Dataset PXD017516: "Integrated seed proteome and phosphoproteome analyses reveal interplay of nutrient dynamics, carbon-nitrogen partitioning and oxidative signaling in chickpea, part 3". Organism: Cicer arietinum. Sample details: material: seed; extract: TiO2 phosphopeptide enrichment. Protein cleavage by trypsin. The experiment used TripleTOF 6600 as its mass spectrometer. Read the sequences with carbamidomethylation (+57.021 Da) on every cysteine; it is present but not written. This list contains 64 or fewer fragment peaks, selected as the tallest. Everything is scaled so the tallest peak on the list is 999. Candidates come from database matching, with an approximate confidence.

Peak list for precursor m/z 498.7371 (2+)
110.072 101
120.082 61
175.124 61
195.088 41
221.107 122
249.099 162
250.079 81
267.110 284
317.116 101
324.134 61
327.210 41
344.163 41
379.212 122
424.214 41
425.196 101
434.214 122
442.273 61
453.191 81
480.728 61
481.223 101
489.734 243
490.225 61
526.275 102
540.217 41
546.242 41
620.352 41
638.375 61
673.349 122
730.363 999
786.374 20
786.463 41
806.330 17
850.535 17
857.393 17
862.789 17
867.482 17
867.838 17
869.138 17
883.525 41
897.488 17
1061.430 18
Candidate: EHGFFGFR [99%]
PTMs: none | Molecular formula: C48H61N13O11 | Mass error: -1.7 ppm | Intensity explained: 67% | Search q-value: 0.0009 | Protein's organism: Cicer arietinum | Observed mass: 995.460 Da
Fragment ions:
110.072  imm(H)
120.082  imm(F)
195.088  int HG
249.099  b2-H2O
267.110  b2
324.134  b3
379.212  y3
434.214  y7 2+
453.191  b4-H2O
489.734  parent-H2O 2+
490.225  parent-NH3 2+
526.275  y4
673.349  y5
730.363  y6